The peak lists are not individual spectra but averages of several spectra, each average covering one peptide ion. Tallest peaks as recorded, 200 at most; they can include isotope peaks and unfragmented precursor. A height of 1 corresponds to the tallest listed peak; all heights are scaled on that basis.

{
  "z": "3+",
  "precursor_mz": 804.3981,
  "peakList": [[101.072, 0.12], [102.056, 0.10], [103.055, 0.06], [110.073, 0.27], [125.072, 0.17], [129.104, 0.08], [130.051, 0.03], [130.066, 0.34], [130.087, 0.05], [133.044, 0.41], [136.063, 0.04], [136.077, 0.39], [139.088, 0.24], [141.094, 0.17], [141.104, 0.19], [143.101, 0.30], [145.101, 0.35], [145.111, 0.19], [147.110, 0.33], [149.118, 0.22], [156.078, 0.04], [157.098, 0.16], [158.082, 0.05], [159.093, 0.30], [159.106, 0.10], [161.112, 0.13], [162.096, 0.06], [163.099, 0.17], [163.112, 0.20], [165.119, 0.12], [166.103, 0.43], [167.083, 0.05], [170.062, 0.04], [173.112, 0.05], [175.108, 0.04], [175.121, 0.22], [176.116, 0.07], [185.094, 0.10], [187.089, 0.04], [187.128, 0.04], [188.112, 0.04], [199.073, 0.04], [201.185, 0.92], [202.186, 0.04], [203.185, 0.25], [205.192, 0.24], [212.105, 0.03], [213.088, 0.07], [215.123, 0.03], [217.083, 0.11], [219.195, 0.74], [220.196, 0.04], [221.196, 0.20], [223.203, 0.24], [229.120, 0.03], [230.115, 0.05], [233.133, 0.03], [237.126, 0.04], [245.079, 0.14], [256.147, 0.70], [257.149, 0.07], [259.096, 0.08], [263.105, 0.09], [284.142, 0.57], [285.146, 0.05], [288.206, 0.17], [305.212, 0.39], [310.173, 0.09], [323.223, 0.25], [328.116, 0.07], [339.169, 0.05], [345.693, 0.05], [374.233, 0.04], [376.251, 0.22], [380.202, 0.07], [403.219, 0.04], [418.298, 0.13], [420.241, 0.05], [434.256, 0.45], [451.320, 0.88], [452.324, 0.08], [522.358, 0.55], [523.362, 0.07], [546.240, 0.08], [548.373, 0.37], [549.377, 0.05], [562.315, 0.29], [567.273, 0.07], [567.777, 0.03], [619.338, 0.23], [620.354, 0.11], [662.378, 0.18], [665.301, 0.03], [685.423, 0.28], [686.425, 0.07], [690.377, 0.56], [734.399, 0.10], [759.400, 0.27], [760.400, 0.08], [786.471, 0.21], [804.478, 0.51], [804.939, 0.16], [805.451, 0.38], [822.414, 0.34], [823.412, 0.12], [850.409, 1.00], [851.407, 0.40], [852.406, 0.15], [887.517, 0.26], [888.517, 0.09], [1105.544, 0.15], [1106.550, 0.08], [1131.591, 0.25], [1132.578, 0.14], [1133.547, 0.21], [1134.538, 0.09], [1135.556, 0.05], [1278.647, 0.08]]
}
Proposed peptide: (itraq8)-EQGAC(cam)PWFN(deam)ETTYAK(itraq8) (confident)
PTMs: an iTRAQ 8-plex tag on the N-terminus, carbamidomethylation on C5, deamidation on N9 and an iTRAQ 8-plex tag on K15; Molecular formula: C94[13C]14H159N25[15N]2O33S; Order not fixed by the main ion series: P6-W7, N9-E10
Peak annotations:
101.072,Q immonium
102.056,E immonium
133.044,C(cam) immonium
136.077,Y immonium
159.093,W immonium
305.212,intact tag
434.256,b1
451.320,y1
452.324,y1 13C
522.358,y2
523.362,y2 13C
546.240,internal-PWFN(deam)
562.315,b2
619.338,b3
662.378,a4
685.423,y3
686.425,y3 13C
690.377,b4
786.471,y4
822.414,a5
823.412,a5 13C
850.409,b5
851.407,b5 13C
852.406,b5 13C2
887.517,y5
888.517,y5 13C
1105.544,a7
1106.550,a7 13C
1131.591,y7
1132.578,y7 13C
1133.547,b7
1134.538,b7 13C
1135.556,b7 13C2
1278.647,y8

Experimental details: This one is from Escherichia coli. Method used for fragmentation: HCD.